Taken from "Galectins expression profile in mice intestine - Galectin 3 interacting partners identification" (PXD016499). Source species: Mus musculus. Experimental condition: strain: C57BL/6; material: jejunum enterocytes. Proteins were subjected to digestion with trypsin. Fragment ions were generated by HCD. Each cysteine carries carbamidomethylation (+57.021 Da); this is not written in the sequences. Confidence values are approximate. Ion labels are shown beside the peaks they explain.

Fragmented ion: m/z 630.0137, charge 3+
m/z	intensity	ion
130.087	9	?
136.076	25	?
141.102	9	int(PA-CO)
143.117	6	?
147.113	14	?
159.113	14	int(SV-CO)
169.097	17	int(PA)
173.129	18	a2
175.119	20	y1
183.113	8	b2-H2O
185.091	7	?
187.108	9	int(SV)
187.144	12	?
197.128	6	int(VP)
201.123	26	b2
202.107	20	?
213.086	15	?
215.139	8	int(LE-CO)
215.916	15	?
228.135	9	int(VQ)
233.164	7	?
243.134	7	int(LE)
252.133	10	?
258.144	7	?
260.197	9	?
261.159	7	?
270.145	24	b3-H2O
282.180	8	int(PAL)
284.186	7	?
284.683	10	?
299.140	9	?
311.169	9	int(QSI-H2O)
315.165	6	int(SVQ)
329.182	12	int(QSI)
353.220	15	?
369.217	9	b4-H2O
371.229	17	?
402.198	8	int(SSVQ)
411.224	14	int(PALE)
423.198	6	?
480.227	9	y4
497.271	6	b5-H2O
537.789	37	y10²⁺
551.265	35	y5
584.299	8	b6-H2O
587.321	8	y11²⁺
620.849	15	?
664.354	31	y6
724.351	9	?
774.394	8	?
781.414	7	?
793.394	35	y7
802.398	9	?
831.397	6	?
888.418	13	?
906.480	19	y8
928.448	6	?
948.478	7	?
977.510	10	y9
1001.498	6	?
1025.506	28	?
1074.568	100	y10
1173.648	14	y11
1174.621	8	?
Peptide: ISSVQSIVPALEIAN(-nh3)AHR (prob. 70%)
Observed mass: 1887.019 Da